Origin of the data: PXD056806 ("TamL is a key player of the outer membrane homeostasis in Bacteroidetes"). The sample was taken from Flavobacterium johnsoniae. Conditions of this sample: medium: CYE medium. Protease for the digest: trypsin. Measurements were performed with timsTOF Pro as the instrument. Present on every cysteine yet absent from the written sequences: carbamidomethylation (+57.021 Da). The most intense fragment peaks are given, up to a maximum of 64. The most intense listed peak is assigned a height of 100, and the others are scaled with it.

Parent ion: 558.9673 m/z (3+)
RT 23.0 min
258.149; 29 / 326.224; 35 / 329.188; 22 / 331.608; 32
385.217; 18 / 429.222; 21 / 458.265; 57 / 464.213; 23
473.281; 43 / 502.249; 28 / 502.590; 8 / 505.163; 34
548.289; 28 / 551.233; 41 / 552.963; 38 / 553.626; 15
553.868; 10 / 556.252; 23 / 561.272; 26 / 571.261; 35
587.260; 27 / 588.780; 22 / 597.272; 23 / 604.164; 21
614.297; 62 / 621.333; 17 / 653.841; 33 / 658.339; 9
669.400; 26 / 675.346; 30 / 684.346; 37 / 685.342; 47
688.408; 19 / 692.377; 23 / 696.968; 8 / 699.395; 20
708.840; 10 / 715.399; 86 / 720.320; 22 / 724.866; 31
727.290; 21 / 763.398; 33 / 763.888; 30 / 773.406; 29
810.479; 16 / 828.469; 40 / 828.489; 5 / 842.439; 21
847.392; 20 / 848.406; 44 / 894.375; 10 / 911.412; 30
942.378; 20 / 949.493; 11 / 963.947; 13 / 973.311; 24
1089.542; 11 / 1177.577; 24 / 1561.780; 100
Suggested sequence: IGSIKSEIYANNTHK - 99%
Mods: none; Chemical formula: C73H119N21O24; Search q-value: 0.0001; Protein: Phosphate acetyltransferase (SAMN05444388_10446, A0A1M5M4L0); Residues: 325-339; Organism: Flavobacterium johnsoniae
Annotation:
258.149	b3
385.217	y3
458.265	internal-IKSE
552.963	precursor-H2O^3
588.780	y10^2
684.346	y6
715.399	b7
810.479	b8-H2O
828.489	b8
847.392	y7
1089.542	y9
1561.780	y14